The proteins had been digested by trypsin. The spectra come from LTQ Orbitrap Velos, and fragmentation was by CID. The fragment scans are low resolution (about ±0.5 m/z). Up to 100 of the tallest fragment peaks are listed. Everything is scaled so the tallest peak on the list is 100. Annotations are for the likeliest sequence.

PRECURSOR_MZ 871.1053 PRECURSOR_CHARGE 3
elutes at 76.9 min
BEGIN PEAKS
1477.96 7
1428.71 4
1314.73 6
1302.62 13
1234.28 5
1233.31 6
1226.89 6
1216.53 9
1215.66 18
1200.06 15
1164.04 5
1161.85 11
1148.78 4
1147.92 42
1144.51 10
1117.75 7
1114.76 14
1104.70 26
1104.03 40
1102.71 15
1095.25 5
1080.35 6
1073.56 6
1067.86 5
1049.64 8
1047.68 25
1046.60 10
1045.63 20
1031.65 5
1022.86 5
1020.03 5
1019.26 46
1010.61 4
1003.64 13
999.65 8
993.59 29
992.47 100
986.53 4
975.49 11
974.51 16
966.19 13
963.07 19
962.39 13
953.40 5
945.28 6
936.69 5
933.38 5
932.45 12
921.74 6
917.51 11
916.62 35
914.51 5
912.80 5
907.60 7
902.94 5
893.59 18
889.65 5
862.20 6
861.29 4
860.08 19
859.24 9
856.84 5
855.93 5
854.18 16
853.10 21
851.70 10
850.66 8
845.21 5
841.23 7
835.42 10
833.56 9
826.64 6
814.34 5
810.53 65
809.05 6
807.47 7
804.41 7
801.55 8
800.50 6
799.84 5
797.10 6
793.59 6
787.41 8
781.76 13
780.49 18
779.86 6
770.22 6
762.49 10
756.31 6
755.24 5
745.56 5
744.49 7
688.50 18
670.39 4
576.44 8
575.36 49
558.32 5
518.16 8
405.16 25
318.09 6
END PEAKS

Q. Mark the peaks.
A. {"405.16": "y4", "575.36": "y6", "688.50": "y7", "916.62": "y9", "1003.64": "y10", "810.53": "y16 2+", "860.08": "y17 2+", "966.19": "y19 2+", "1022.86": "y20 2+", "1080.35": "y21 2+", "1161.85": "y22 2+", "780.49": "b7", "893.59": "b8", "992.47": "b9", "1049.64": "b10", "1477.96": "b14", "1019.26": "b19 2+", "1047.68": "b20 2+", "1104.03": "b21 2+", "1147.92": "b22 2+", "1233.31": "b24 2+", "762.49": "b7-H2O", "974.51": "b9-H2O", "1031.65": "b10-H2O", "576.44": "y6 isotope", "917.51": "y9 isotope", "975.49": "b9-H2O isotope", "993.59": "b9 isotope"}

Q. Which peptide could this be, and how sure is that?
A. ASMYDLVLVGEEGLMSEVIGISGNK
Certainty: 99%

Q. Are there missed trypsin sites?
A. None.

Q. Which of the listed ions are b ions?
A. b7, b8, b9, b10, b14, b19, b20, b21, b22 and b24.

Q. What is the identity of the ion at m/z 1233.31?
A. The peak at m/z 1233.31 is b24 2+: the first 24 residues (ASMYDLVLVGEEGLMSEVIGISGN), charge 2+.

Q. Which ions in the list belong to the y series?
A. y4, y6, y7, y9, y10, y16, y17, y19, y20, y21 and y22.